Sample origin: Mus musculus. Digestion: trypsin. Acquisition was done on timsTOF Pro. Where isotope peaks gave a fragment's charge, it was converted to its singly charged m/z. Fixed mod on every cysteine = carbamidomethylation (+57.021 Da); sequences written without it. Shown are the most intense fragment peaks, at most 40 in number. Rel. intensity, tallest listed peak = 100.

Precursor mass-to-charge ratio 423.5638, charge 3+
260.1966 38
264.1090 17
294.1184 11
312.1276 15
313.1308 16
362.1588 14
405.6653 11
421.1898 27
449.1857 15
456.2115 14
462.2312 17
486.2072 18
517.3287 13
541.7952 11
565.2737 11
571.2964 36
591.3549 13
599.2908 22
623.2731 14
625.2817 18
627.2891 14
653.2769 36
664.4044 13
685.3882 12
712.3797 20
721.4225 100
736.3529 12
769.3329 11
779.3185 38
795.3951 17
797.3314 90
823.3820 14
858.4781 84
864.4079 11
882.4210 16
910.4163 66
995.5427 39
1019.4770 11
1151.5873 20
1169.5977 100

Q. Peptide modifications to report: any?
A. No, nothing to report.

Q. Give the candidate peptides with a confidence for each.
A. VSSHHGFSGILK
Confidence: high

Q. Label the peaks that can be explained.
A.
y2 260.1966
y5 517.3287
y6 664.4044
y7 721.4225
y8 858.4781
y9 995.5427
y10^2 541.7952
y11 1169.5977
y11-H2O 1151.5873
int(SSH-H2O) 294.1184
int(SSH) 312.1276
int(SHH) 362.1588
int(SSHH) 449.1857

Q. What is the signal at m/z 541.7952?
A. mz=541.7952; ion=y10^2; description=the last 10 residues (SHHGFSGILK), charge 2+

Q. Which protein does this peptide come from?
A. Pseudouridylate synthase 7 homolog (Pus7, Q91VU7), residues 119 to 130.

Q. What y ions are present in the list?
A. y2, y5, y6, y7, y8, y9, y10 and y11.

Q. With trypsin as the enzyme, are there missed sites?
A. None.